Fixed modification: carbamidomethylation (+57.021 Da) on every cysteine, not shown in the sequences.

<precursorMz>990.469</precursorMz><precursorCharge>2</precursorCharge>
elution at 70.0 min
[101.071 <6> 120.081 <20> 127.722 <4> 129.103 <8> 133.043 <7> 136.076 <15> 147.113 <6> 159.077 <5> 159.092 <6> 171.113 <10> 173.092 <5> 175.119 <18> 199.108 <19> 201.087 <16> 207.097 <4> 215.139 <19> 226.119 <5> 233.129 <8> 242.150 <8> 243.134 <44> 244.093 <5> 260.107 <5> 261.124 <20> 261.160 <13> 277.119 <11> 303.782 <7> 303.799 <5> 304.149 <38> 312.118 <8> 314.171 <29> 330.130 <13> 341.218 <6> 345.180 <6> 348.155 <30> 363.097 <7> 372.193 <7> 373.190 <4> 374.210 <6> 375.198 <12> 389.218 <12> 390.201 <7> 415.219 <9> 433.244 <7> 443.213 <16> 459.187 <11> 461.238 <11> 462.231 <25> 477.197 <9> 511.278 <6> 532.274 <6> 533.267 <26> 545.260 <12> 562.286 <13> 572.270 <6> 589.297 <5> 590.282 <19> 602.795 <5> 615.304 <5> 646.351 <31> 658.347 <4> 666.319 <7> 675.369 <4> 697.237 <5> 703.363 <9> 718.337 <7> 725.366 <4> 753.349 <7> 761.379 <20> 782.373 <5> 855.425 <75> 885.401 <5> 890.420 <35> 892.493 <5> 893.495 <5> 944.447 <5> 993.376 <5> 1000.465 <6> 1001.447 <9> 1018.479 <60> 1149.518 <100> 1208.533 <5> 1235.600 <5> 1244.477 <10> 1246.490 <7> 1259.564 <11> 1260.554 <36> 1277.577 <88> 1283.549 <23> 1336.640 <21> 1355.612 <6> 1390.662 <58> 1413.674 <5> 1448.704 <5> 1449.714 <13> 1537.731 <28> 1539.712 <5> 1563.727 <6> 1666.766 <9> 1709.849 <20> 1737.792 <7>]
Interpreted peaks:
mz,ion
175.119,y1
375.198,y3
462.231,y4
533.267,y5
646.351,y6
761.379,y7
890.420,y8
1018.479,y9
1149.518,y10
1277.577,y11
1390.662,y12
1537.731,y13
1666.766,y14
243.134,b2
314.171,b3
443.213,b4
590.282,b5
703.363,b6
1000.465,y9-H2O
1001.447,y9-NH3
1259.564,y11-H2O
1260.554,y11-NH3
572.270,b5-H2O
944.447,b8-H2O
215.139,a2
415.219,a4
562.286,a5
675.369,a6
159.077,internal AS
173.092,internal EA-CO
201.087,internal EA
242.150,internal LQ
260.107,internal QM
261.160,internal FL
277.119,internal EF
312.118,internal EAE-H2O
330.130,internal EAE
348.155,internal AEF
372.193,internal EFL-H2O
373.190,internal LQM
389.218,internal FLQ
390.201,internal EFL
461.238,internal AEFL
477.197,internal EAEF
101.071,imm Q
120.081,imm F
Sequence: LEAEFLQMQEDLASAER (confidence 0.99)
Modified residues: none
Elemental formula: C84H134N22O31S
Theoretical neutral mass: 1978.9306 Da
Intensity explained: 64%
Protein: Myosin-10-like (LOC116307794, A0A6P8J216)
Protein positions: 1673-1689

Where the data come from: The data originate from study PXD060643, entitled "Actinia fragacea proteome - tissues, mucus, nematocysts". The sample analysed here came from Actinia fragacea. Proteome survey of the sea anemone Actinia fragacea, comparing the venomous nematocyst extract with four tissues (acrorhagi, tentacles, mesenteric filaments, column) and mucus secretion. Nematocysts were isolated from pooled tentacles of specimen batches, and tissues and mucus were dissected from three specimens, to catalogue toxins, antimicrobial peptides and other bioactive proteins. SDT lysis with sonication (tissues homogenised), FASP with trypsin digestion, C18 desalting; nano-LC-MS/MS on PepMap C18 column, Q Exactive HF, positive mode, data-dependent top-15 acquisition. Experimental condition: extract: SDT buffer protein extract, trypsin digest. Digest: trypsin. Acquisition details: instrument Q Exactive HF, fragmentation HCD.